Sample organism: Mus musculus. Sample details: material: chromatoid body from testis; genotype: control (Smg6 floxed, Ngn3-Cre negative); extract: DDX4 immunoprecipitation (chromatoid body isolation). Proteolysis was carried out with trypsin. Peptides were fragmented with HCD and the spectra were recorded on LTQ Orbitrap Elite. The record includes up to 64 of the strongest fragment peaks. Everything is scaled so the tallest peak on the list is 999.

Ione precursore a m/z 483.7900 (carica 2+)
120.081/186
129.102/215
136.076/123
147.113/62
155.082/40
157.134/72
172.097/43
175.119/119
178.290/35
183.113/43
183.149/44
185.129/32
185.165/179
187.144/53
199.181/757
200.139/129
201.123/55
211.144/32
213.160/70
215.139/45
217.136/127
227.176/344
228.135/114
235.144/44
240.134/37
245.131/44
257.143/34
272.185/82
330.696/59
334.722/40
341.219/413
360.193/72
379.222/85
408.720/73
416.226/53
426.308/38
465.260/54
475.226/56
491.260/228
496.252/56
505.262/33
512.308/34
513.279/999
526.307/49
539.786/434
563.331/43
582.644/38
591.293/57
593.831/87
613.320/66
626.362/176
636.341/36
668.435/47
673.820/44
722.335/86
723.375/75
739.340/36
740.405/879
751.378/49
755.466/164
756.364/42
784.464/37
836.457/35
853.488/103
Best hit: LLNLPSGPR
Match probability: 0.99
Formula: C43H75N13O12 | Monoisotopic mass: 965.5658 Da | Precursor error: -0.4 ppm | Share of listed intensity explained: 55% | Bond coverage: 6 of 8 | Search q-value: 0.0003 | Protein match: TRAF-type zinc finger domain-containing protein 1 (Trafd1, Q3UDK1) | Protein positions: 464-472 | Precursor neutral mass: 965.565 Da | Order taken from the database: S6-P8
Assigned peaks: internal GP at 155.08, y(1)+ at 175.12, internal LP-CO at 183.15, a(2)+ at 199.18, internal LN-CO at 200.14, internal LP at 211.14, b(2)+ at 227.18, internal LN at 228.14, y(5)++ at 257.14, b(3)+ at 341.22, y(4)+ at 416.23, y(5)-NH3+ at 496.25, y(5)+ at 513.28, y(6)+ at 626.36, y(7)-NH3+ at 723.38, y(7)+ at 740.41, y(8)-NH3+ at 836.46, y(8)+ at 853.49